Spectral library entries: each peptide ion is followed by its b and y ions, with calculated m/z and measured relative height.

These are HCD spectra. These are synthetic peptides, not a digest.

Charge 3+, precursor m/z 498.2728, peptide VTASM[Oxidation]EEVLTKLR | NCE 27
175.119 70 y1
201.123 220 b2
288.203 30 y2
315.719 10 y5++
365.253 20 y6++
416.298 30 y3
429.774 10 y7++
494.295 30 y8++
517.346 80 y4
567.813 120 y9++
611.329 390 y10++
630.430 90 y5
646.848 999 y11++
697.371 659 y12++
729.498 60 y6
764.313 10 b7
858.541 40 y7
987.583 60 y8

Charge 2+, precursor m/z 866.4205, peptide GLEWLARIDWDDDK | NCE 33
147.113 839 y1
171.113 340 b2
262.140 999 y2
300.155 310 b3
377.167 480 y3
492.194 220 y4
623.807 190 y10++
678.273 290 y5
716.846 310 y11++
781.368 200 y12++
793.300 160 y6
826.457 300 b7
1054.568 869 b9
1133.522 210 y9
1240.647 240 b10
1246.606 300 y10
1355.674 480 b11
1470.701 549 b12
1585.728 310 b13

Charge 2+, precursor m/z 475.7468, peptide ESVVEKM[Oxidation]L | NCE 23
132.102 110 y1
217.082 160 b2
279.137 140 y2
316.150 130 b3
318.175 180 y5++
367.709 150 y6++
407.232 440 y3
410.199 30 b7++
411.225 30 y7++
415.219 50 b4
536.275 999 y4
544.261 30 b5
635.343 999 y5
672.356 40 b6
734.412 280 y6
819.392 70 b7
821.444 60 y7

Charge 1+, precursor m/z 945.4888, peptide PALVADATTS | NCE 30
169.097 420 b2
207.098 30 y2
282.181 999 b3
381.250 500 b4
452.287 230 b5
567.314 390 b6
638.351 160 b7
739.398 110 b8

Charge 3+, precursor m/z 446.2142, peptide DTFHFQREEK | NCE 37
147.113 250 y1
217.082 190 b2
276.155 70 y2
345.182 40 y5++
405.198 60 y3
418.717 280 y6++
466.722 40 b7++
487.246 889 y7++
531.244 20 b8++
560.780 130 y8++
611.304 10 y9++
648.278 20 b5
689.358 400 y5
836.426 999 y6
973.485 80 y7

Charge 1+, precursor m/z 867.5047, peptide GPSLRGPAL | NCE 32
155.081 106 b2
242.114 227 b3
300.192 121 y3
355.198 91 b4
357.213 106 y4
511.299 999 b5
513.314 151 y5
568.320 257 b6
626.398 45 y6
713.430 30 y7
736.410 212 b8